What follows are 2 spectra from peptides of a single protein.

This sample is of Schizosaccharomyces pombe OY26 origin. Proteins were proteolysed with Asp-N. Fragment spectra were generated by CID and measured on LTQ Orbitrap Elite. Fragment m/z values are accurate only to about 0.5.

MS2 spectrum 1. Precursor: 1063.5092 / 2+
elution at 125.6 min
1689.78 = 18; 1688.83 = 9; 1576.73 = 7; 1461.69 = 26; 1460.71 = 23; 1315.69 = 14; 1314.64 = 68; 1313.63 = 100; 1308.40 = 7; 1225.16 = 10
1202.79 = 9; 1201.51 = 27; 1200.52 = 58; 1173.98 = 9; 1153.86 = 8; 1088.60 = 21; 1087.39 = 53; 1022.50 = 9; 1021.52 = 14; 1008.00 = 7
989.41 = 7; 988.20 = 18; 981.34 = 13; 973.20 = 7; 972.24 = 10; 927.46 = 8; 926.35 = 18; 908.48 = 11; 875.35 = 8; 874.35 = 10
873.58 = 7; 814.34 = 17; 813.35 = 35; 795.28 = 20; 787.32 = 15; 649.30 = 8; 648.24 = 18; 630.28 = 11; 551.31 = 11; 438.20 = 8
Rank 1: DRSNQGESNVLIFDLGGGTF, 99%
Ion assignments: 438.20 = y_5, 551.31 = y_6, 630.28 = a_6, 648.24 = y_7-H2O, 649.30 = y_7-H2O isotope, 787.32 = b_7, 795.28 = y_8-H2O, 813.35 = y_8, 814.34 = y_8 isotope, 873.58 = b_16++, 874.35 = b_8, 908.48 = y_9-H2O, 926.35 = y_9, 927.46 = y_9 isotope, 1021.52 = y_10-H2O, 1022.50 = y_10-H2O isotope, 1087.39 = b_10, 1200.52 = b_11, 1201.51 = b_11 isotope, 1313.63 = b_12, 1314.64 = b_12 isotope, 1460.71 = b_13, 1461.69 = b_13 isotope, 1688.83 = b_15

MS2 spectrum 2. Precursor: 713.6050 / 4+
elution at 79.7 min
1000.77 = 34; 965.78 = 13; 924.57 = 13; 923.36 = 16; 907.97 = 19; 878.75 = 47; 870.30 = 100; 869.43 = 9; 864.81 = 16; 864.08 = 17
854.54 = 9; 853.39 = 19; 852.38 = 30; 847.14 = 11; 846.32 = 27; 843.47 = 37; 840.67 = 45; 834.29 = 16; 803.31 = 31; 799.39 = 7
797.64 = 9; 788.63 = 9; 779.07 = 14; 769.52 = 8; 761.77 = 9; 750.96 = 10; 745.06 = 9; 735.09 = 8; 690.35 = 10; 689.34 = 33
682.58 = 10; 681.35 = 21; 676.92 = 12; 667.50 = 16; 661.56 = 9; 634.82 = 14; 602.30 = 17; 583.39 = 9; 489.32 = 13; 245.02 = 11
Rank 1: DEAESGRIQAKNHLESYAYSLRNSL, 99%
Ion assignments: 245.02 = b_2, 489.32 = y_4, 602.30 = y_5, 667.50 = b_18+++, 689.34 = y_6, 690.35 = y_6 isotope, 750.96 = b_20+++, 788.63 = b_21+++, 803.31 = y_21+++, 840.67 = b_22+++, 846.32 = y_22+++, 852.38 = y_7, 853.39 = y_7 isotope, 878.75 = b_23+++, 923.36 = y_8, 1000.77 = b_18++

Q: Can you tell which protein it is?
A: Probable heat shock protein ssa2 (ssa2, O59855).

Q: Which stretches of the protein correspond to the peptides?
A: DRSNQGESNVLIFDLGGGTF (184-203), DEAESGRIQAKNHLESYAYSLRNSL (527-551).

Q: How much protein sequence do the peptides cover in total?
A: 45 of 647 amino acid residues (7%).